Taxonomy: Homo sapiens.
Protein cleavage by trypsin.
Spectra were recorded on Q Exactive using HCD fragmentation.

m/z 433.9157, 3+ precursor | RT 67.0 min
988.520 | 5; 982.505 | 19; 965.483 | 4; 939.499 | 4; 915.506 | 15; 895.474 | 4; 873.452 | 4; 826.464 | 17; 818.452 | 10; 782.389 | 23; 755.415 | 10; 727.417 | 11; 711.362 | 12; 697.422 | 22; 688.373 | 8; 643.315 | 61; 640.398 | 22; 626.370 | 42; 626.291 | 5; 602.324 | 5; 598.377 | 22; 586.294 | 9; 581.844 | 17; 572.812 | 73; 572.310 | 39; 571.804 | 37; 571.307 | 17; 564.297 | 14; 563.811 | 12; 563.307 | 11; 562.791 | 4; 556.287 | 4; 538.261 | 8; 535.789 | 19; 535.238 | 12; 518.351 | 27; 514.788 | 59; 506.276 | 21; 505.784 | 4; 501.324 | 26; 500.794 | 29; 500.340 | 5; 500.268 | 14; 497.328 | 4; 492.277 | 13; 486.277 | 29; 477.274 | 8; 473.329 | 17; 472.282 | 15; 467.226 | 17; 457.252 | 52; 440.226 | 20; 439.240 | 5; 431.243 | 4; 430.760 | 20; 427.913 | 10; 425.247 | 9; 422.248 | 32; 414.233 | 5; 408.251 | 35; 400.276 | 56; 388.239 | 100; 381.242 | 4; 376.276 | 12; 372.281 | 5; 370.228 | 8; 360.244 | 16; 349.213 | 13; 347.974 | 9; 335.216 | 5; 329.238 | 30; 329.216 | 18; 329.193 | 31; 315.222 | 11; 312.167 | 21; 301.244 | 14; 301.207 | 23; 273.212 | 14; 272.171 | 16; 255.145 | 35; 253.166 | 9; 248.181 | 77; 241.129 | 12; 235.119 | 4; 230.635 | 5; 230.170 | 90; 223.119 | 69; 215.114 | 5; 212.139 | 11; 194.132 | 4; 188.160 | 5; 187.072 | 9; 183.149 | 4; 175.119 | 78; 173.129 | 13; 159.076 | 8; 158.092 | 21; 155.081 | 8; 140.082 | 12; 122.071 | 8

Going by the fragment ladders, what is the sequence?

The precursor ion (m/z 433.9157, charge 3+) has a neutral mass of 1298.725 Da.

The y ions, taken from the C-terminus, build up from water plus a proton (19.018):
y1 175.119: +156.101 = R
y2 272.171: +97.052 = P
y3 329.193: +57.022 = G
y4 457.252: +128.059 = Q
y5 586.294: +129.042 = E
y6 643.315: +57.021 = G
End of the y ladder to MH+: 656.42 = an unassigned stretch

b series, read from the N-terminus, beginning at a proton (1.007):
b1 301.207: +300.200 = A with the terminal +229.16
b2 388.239: +87.032 = S
b3 501.324: +113.085 = L/I

Across the two ladders, b 501.324 to the complement of y 643.315: 156.10 = R

(+229.16)-ASLRGEQGPR matches; calculated mass 1298.726 Da. The masses do not tell L from I, so that choice is not read from the ladders.

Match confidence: 99%
What each peak is: internal GP at 155.081 | y1-NH3 at 158.092 | internal GE-CO at 159.076 | y1 at 175.119 | internal GE at 187.072 | cleaved tag at 230.170 | y2-NH3 at 255.145 | y2 at 272.171 | a1 at 273.212 | b1 at 301.207 | y3-NH3 at 312.167 | y3 at 329.193 | b4 2+ at 329.216 | b5-NH3 2+ at 349.213 | a2 at 360.244 | b2-H2O at 370.228 | b2 at 388.239 | b6 2+ at 422.248 | prec-H2O 3+ at 427.913 | y4-H2O at 439.240 | y4-NH3 at 440.226 | y4 at 457.252 | a3 at 473.329 | b7-H2O 2+ at 477.274 | b7 2+ at 486.277 | y9 2+ at 500.268 | b3 at 501.324 | b8-H2O 2+ at 505.784 | b8-NH3 2+ at 506.276 | b8 2+ at 514.788 | y5 at 586.294 | y6-NH3 at 626.291 | b4-NH3 at 640.398 | y6 at 643.315 | b5-NH3 at 697.422 | y7-NH3 at 782.389 | b6-NH3 at 826.464 | y8-NH3 at 895.474 | y9-NH3 at 982.505